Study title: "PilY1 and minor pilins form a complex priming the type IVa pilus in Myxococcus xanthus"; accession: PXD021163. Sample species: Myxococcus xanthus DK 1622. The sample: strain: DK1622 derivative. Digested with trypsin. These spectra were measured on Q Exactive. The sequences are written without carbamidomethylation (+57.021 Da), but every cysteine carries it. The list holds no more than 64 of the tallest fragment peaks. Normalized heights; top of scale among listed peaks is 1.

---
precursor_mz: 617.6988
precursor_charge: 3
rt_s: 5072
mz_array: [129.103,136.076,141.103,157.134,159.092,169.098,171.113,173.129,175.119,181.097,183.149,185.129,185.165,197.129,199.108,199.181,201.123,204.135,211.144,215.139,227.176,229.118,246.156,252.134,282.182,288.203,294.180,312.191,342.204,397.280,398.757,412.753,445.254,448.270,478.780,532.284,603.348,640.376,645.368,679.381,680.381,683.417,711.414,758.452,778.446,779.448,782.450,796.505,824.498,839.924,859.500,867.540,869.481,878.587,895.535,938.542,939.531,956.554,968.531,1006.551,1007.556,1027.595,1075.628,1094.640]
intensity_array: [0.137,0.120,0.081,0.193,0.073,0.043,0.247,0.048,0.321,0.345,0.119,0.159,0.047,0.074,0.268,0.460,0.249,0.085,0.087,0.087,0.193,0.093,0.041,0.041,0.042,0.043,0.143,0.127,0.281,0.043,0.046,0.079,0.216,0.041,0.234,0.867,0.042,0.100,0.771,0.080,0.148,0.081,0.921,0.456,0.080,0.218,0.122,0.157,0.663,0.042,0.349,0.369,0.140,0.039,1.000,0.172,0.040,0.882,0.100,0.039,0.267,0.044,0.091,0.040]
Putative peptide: ALRDALALAPTLLSAQAR 99%
Modified residues: none | Theoretical neutral mass: 1850.0738 Da | Precursor error: +0.4 ppm | Explained intensity: 81% | Cleavages seen: 12 of 17 | Protein's organism: Myxococcus xanthus | Order not fixed by the main ion series: A1-L2, R3-L6, A15-Q16
Peak annotations:
141.10	int AP-CO
157.13	a2
169.10	int AP
171.11	int PT-CO
173.13	int LS-CO
175.12	y1
181.10	int PT-H2O
185.13	b2
197.13	int TL-H2O
199.11	int PT
199.18	int LL-CO
201.12	int LS
215.14	int TL
227.18	int LL
246.16	y2
282.18	int LAP
294.18	int PTL-H2O
312.19	int PTL
412.75	b8++
445.25	y4
448.27	b9++
478.78	y9++
532.28	y5
640.38	b6
645.37	y6
683.42	a7
711.41	b7
758.45	y7
796.51	a8
824.50	b8
859.50	y8
867.54	a9
895.54	b9
938.54	y9-H2O
939.53	y9-NH3
956.55	y9
1027.60	y10
1075.63	b11-H2O